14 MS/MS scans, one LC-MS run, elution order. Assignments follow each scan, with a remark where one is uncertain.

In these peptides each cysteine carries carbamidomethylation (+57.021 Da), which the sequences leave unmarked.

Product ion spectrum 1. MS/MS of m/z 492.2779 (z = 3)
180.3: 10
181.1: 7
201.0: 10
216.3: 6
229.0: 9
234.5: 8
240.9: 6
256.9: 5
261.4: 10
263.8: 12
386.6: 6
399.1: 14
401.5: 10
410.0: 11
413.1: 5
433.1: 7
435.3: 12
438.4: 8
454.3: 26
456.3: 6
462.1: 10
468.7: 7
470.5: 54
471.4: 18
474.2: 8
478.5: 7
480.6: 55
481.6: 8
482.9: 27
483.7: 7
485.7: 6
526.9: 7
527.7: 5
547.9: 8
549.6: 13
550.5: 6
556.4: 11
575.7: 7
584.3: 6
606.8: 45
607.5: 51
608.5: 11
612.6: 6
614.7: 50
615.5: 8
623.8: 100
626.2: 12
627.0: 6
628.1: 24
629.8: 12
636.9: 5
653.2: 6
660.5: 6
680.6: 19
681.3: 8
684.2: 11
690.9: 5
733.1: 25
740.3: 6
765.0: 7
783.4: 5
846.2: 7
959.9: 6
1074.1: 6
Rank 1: DLGTQKEQTITIK
Estimated probability: 98%
Modified residues: none; Intensity explained: 26%; Species: Trichococcus patagoniensis
Identified fragments:
201.0 → a2
229.0 → b2
386.6 → b7²⁺
454.3 → y12³⁺
456.3 → y4-H2O
474.2 → y4
480.6 → y8²⁺
623.8 → y11²⁺
680.6 → y12²⁺

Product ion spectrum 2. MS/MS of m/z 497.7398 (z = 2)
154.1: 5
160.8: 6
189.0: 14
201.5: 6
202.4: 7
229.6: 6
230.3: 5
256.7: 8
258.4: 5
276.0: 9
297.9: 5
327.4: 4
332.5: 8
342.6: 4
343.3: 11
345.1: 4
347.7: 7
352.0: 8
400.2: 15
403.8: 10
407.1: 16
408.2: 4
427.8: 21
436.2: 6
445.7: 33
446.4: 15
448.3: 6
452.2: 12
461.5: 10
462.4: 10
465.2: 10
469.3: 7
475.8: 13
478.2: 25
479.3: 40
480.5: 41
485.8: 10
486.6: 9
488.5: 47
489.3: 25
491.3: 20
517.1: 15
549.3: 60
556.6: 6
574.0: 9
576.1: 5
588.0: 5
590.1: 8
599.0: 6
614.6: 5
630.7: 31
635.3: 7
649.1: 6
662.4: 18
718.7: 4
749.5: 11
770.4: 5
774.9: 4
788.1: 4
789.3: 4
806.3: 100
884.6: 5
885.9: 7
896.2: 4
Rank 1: GMGSLAAMEK
Estimated probability: 99%
Modified residues: none; Intensity explained: 42%; Species: Trichococcus patagoniensis
Identified fragments:
189.0 → b2
276.0 → y2
403.8 → y8²⁺
407.1 → y3
408.2 → y3 isotope
446.4 → b5
469.3 → y9²⁺
478.2 → y4
488.5 → p-H2O²⁺
517.1 → b6
549.3 → y5
662.4 → y6
749.5 → y7
789.3 → y8-NH3
806.3 → y8

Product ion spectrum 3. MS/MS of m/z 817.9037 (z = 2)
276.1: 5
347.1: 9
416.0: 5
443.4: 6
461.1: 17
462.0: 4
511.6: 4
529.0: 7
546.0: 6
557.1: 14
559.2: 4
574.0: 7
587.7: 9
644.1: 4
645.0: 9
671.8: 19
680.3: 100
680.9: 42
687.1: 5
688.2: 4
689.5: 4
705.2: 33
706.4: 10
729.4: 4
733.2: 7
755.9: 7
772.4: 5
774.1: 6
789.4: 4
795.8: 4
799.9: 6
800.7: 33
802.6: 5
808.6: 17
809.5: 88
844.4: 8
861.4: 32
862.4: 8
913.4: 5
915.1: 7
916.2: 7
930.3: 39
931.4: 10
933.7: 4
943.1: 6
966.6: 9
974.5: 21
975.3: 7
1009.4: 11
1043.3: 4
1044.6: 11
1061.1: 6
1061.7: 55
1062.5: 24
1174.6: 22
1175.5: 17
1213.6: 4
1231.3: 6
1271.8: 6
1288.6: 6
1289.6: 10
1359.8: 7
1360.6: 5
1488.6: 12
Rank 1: CDANISIRPFGQEK
Estimated probability: 99%
Modified residues: only the fixed ones; Intensity explained: 58%; Species: Trichococcus patagoniensis
Identified fragments:
347.1 → b3
461.1 → b4 or y4
557.1 → b5-NH3
574.0 → b5
587.7 → y10²⁺ or b10²⁺
644.1 → b6-NH3
645.0 → y11²⁺
680.3 → y12²⁺ or b12²⁺
705.2 → y6
808.6 → p-H2O²⁺
844.4 → y7-NH3
861.4 → y7
862.4 → y7 isotope
913.4 → b8-NH3
930.3 → b8
931.4 → b8 isotope
974.5 → y8
975.3 → y8 isotope
1009.4 → b9-H2O
1044.6 → y9-NH3
1061.7 → y9
1062.5 → y9 isotope
1174.6 → y10
1175.5 → y10 isotope
1213.6 → b11-H2O
1288.6 → y11
1488.6 → b13

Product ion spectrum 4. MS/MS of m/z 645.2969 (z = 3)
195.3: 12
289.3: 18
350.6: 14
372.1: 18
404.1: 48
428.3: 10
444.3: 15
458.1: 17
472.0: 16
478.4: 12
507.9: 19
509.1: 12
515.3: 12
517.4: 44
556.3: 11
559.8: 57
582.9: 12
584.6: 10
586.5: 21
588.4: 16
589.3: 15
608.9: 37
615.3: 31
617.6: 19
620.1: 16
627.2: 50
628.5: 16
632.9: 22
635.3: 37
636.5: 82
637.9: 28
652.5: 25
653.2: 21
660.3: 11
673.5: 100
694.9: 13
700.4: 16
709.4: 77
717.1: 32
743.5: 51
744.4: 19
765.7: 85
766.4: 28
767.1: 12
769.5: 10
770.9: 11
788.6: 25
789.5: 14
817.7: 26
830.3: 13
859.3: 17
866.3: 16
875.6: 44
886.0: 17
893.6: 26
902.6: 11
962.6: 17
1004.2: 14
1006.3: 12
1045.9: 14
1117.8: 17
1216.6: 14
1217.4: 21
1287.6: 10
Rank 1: AICFSSHDEAVEAIDNR
Estimated probability: 99%
Modified residues: only the fixed ones; Intensity explained: 38%; Species: Trichococcus patagoniensis
Identified fragments:
289.3 → y2
404.1 → y3
444.3 → y8²⁺
515.3 → b9-H2O²⁺
517.4 → y4
559.8 → b10²⁺
588.4 → y5
608.9 → b11²⁺
673.5 → b12²⁺
709.4 → b13²⁺
717.1 → y6
765.7 → b14²⁺
875.6 → y15²⁺
1217.4 → b11

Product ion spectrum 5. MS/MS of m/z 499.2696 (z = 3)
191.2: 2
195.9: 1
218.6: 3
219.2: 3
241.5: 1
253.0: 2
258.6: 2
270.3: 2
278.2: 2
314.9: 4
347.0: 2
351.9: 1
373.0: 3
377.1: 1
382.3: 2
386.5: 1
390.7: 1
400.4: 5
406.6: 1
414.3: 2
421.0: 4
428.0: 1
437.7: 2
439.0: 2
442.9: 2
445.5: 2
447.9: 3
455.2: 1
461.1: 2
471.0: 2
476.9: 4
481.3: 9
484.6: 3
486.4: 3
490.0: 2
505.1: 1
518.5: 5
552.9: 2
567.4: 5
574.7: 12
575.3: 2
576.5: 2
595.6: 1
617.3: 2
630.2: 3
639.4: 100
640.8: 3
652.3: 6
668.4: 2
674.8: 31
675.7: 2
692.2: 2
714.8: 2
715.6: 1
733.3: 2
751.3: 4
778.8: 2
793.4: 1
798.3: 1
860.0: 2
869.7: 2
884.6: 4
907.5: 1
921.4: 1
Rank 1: FAEINAVVFDSRK
Estimated probability: 99%
Modified residues: none; Intensity explained: 57%; Species: Trichococcus patagoniensis
Identified fragments:
219.2 → b2
518.5 → y9²⁺
574.7 → y10²⁺
575.3 → b5
639.4 → y11²⁺
652.3 → y5
674.8 → y12²⁺
751.3 → y6

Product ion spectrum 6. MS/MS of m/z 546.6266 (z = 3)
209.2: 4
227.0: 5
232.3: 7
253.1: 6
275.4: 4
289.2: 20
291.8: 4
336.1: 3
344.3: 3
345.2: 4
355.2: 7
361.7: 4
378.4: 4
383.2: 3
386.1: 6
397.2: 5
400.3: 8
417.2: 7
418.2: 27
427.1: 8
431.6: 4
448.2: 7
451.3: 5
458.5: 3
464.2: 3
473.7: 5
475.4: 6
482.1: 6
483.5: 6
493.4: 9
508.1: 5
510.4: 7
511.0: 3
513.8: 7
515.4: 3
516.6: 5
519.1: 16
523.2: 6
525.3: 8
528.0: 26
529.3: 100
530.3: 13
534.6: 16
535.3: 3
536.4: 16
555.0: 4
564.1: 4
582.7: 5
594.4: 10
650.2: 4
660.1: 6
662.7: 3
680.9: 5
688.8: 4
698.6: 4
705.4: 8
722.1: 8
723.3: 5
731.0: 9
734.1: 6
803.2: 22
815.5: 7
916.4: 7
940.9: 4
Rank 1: MKDVLTDIQTGAFAK
Estimated probability: 90%
Modified residues: none; Intensity explained: 19%; Species: Trichococcus patagoniensis
Identified fragments:
361.7 → y7²⁺
418.2 → y8²⁺ or y4-H2O
493.4 → y5
582.7 → y11²⁺
594.4 → y6
705.4 → y7-NH3
722.1 → y7
723.3 → y7 isotope
803.2 → b7
916.4 → b8

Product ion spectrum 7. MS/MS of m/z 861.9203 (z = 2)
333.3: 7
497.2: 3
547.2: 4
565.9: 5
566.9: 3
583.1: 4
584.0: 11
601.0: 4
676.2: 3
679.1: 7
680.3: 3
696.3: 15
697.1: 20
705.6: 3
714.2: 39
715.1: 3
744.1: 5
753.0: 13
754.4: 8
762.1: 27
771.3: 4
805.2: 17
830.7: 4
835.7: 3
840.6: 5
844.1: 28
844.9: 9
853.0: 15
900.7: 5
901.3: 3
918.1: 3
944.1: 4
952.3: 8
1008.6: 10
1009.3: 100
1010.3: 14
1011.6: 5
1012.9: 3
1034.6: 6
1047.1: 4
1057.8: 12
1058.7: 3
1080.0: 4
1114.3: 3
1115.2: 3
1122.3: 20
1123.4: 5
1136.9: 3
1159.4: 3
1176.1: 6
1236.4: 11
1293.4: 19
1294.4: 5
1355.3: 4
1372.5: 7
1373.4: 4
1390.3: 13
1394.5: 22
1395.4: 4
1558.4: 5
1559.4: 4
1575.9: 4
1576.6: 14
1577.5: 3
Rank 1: AEQTGNIGFEETLWK
Estimated probability: 99%
Modified residues: none; Intensity explained: 72%; Species: Trichococcus patagoniensis
Identified fragments:
547.2 → y4
583.1 → b6-H2O
584.0 → b6-NH3
601.0 → b6
676.2 → y5
696.3 → b7-H2O
697.1 → b7-NH3
714.2 → b7
715.1 → b7 isotope
753.0 → y13-H2O²⁺ or b8-H2O
762.1 → y13²⁺
771.3 → b8
805.2 → y6
853.0 → p-H2O²⁺
901.3 → b9-NH3
918.1 → b9
952.3 → y7
1009.3 → y8
1010.3 → y8 isotope
1122.3 → y9
1123.4 → y9 isotope
1159.4 → b11-NH3
1236.4 → y10
1293.4 → y11
1294.4 → y11 isotope
1372.5 → b13-H2O
1390.3 → b13
1394.5 → y12
1395.4 → y12 isotope
1558.4 → b14-H2O
1559.4 → b14-H2O isotope
1576.6 → b14
1577.5 → b14 isotope

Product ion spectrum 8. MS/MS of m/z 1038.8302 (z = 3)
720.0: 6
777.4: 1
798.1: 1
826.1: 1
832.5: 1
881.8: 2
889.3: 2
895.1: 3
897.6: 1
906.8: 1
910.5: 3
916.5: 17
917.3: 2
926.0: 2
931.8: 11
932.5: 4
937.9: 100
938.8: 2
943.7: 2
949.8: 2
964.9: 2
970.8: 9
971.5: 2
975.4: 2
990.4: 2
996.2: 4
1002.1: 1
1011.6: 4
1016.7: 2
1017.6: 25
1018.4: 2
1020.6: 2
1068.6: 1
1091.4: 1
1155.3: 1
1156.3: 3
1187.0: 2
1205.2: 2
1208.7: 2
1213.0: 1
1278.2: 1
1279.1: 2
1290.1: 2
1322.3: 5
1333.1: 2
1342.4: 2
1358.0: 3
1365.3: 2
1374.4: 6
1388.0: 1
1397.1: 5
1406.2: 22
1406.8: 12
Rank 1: GFVPASM(+15.99)VEDHFVEDFSSYKGKVM(+15.99)TFK
Estimated probability: 90%
Modified residues: oxidation on M7 and oxidation on M24; Intensity explained: 59%; Species: Trichococcus patagoniensis
Identified fragments:
720.0 → y12²⁺
916.5 → b9-H2O
931.8 → y24-H2O³⁺
937.9 → y24³⁺
970.8 → y25³⁺
1205.2 → y20²⁺
1322.3 → y22²⁺
1358.0 → y23²⁺
1406.2 → y24²⁺

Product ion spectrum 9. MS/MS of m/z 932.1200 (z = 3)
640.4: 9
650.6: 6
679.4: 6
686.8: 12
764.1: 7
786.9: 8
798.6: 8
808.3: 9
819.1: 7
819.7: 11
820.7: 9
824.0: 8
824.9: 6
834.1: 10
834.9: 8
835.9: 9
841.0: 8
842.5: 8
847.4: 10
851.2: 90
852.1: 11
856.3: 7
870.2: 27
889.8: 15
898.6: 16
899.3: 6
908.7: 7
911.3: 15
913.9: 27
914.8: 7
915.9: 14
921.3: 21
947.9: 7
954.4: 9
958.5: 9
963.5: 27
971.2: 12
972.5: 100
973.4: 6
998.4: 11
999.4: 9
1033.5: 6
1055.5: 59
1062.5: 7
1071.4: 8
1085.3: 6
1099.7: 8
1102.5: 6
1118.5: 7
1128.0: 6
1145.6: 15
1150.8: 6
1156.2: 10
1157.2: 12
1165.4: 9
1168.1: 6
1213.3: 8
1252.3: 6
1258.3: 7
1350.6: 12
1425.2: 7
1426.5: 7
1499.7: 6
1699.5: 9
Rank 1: KALEEAGVPTISVEDVTGFPEMM(+15.99)DGR
Estimated probability: 50%
Alternatives: KALEEAGVPTISVEDVTGFPEM(+15.99)MDGR (40%)
Species: Trichococcus patagoniensis
Identified fragments (best match):
798.6 → b8
819.7 → b16²⁺
851.2 → y7
852.1 → y7 isotope
889.8 → b18-H2O²⁺
963.5 → b19-H2O²⁺
972.5 → b19²⁺
998.4 → y8
1055.5 → y9
1156.2 → y10
1168.1 → y22-H2O²⁺
1499.7 → y13

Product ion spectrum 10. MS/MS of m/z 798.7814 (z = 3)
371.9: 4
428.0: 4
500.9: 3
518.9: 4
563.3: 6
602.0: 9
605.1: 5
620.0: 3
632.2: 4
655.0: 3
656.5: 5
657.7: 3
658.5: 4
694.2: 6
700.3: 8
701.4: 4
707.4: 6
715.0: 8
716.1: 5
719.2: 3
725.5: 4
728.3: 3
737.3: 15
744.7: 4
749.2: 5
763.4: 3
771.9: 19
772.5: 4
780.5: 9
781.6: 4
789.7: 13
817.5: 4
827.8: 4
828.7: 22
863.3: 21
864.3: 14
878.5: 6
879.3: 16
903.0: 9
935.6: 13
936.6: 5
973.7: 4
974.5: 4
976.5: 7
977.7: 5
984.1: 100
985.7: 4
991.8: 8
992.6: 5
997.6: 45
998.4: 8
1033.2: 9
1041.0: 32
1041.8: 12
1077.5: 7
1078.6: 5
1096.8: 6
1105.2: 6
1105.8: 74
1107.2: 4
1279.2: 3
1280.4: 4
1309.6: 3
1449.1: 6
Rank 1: AIENPLTIEVGDEAELKAAGLIK
Estimated probability: 99%
Modified residues: none; Intensity explained: 46%; Species: Trichococcus patagoniensis
Identified fragments:
700.3 → y7
701.4 → y7 isotope
707.4 → y14²⁺
771.9 → y15²⁺
828.7 → y16²⁺
879.3 → y17²⁺
903.0 → b17-H2O²⁺
935.6 → y18²⁺
984.1 → y19²⁺
1041.0 → y20²⁺
1105.8 → y21²⁺

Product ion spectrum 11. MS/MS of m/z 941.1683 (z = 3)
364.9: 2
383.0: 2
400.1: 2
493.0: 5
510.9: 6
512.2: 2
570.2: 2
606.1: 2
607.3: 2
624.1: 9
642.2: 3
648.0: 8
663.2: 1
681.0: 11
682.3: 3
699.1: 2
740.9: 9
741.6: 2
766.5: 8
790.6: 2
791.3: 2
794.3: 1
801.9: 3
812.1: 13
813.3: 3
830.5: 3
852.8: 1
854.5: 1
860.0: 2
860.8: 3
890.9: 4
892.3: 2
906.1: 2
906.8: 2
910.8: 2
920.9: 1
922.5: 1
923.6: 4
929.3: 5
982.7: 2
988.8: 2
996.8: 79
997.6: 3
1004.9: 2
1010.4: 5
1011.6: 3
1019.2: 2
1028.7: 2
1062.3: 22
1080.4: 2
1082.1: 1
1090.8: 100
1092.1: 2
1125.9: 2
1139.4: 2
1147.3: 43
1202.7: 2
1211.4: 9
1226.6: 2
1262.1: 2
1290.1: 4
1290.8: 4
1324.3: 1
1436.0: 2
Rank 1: ELGTQLGMPDSIVWRQPFPGPGLGIR
Estimated probability: 99%
Modified residues: none; Intensity explained: 75%; Species: Trichococcus patagoniensis
Identified fragments:
383.0 → b4-H2O
512.2 → b5-NH3
624.1 → b6-H2O
642.2 → b6
648.0 → y12²⁺
682.3 → b7-NH3
740.9 → y13²⁺
766.5 → y8
812.1 → b8-H2O
830.5 → b8
996.8 → y18²⁺
1010.4 → y10
1011.6 → y10 isotope
1062.3 → y19²⁺
1090.8 → y20²⁺
1147.3 → y21²⁺
1211.4 → y22²⁺
1290.1 → y24²⁺

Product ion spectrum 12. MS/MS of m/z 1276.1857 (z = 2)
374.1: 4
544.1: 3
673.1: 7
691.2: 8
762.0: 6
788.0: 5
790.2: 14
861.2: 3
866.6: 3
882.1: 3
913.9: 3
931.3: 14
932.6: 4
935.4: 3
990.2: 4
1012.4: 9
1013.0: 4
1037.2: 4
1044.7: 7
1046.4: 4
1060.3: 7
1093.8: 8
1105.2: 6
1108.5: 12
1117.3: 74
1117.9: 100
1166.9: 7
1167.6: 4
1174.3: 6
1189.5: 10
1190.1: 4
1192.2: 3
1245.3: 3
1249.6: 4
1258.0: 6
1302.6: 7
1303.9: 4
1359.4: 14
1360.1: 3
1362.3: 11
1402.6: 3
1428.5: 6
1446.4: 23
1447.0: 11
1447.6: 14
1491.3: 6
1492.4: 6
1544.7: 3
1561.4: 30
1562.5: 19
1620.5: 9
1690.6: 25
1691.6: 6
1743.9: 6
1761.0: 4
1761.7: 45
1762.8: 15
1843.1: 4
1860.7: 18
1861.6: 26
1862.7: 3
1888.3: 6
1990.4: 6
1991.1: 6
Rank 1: AFVPLYVAEDSGIEEKIETIVTK
Estimated probability: 99%
Modified residues: none; Intensity explained: 70%; Species: Trichococcus patagoniensis
Identified fragments:
544.1 → y5-NH3
691.2 → b6
790.2 → b7
861.2 → b8
931.3 → y8
990.2 → b9
1012.4 → y18²⁺
1060.3 → y9
1093.8 → b20-H2O²⁺
1105.2 → b10
1108.5 → y20-H2O²⁺
1117.9 → y20²⁺
1166.9 → y21²⁺
1174.3 → b11-H2O
1189.5 → y10
1192.2 → b11
1249.6 → b12
1302.6 → y11
1359.4 → y12
1362.3 → b13
1428.5 → y13-H2O
1446.4 → y13
1491.3 → b14
1492.4 → b14 isotope
1544.7 → y14-NH3
1561.4 → y14
1562.5 → y14 isotope
1620.5 → b15
1690.6 → y15
1691.6 → y15 isotope
1761.7 → y16
1762.8 → y16 isotope
1860.7 → y17
1861.6 → b17
1862.7 → b17 isotope

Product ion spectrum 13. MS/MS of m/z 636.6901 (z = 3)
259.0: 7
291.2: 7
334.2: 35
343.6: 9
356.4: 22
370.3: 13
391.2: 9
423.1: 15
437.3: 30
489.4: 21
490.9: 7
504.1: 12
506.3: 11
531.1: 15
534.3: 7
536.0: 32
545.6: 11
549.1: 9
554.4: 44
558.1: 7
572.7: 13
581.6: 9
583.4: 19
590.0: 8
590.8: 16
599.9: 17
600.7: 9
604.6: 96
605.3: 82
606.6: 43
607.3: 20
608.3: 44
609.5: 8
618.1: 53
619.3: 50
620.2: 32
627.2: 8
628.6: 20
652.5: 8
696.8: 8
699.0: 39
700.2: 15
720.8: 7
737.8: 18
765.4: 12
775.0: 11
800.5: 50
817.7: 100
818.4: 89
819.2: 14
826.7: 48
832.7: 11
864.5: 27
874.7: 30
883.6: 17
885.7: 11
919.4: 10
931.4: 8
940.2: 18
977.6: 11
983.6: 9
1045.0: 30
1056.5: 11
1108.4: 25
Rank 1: AALPDALIVLMTPAPSEAK
Estimated probability: 99%
Modified residues: none; Intensity explained: 28%; Species: Trichococcus patagoniensis
Identified fragments:
489.4 → b10²⁺
531.1 → y5
572.7 → y11²⁺
605.3 → b12²⁺
652.5 → b7
699.0 → y7
700.2 → y7 isotope
720.8 → y14²⁺
737.8 → b15²⁺
765.4 → b8
800.5 → y8
826.7 → y16²⁺
864.5 → b9
883.6 → y17²⁺
919.4 → y18²⁺
931.4 → y9
977.6 → b10
1108.4 → b11

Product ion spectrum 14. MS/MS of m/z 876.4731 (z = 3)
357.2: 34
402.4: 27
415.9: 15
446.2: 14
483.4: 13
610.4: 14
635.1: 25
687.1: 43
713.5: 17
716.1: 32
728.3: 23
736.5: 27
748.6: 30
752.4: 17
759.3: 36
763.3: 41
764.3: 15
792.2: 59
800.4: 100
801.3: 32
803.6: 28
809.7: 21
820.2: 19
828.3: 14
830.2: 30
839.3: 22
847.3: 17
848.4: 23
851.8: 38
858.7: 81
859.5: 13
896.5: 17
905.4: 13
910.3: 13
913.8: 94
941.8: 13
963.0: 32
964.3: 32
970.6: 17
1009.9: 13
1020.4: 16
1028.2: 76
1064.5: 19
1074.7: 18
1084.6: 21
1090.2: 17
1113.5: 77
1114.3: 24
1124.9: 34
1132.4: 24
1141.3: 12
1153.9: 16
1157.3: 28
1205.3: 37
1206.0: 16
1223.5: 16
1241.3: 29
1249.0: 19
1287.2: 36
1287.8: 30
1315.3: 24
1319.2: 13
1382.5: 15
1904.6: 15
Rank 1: VVLDDSAQTVQLADAGMLLDLGAIAK
Estimated probability: 90%
Modified residues: none; Intensity explained: 27%; Species: Trichococcus patagoniensis
Identified fragments:
402.4 → y4
687.1 → y7
728.3 → b14²⁺
736.5 → y15²⁺
800.4 → y8
801.3 → y8 isotope
828.3 → b8
896.5 → y9-NH3
964.3 → y19²⁺
1084.6 → y11-NH3
1113.5 → b22²⁺
1206.0 → b24²⁺ or y24-H2O²⁺
1241.3 → b25²⁺
1287.8 → y13

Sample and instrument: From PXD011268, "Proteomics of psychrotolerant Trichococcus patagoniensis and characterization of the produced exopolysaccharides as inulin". Derived from Trichococcus patagoniensis. The sample: strain: DSM 18806T; material: cells; treatment: growth at 30 °C; extract: French press lysate, in-gel tryptic digest; fraction: gel slice b. Proteolysis: trypsin. Spectra were acquired by CID fragmentation; the instrument was LTQ Orbitrap. Fragment m/z values are accurate only to about 0.5.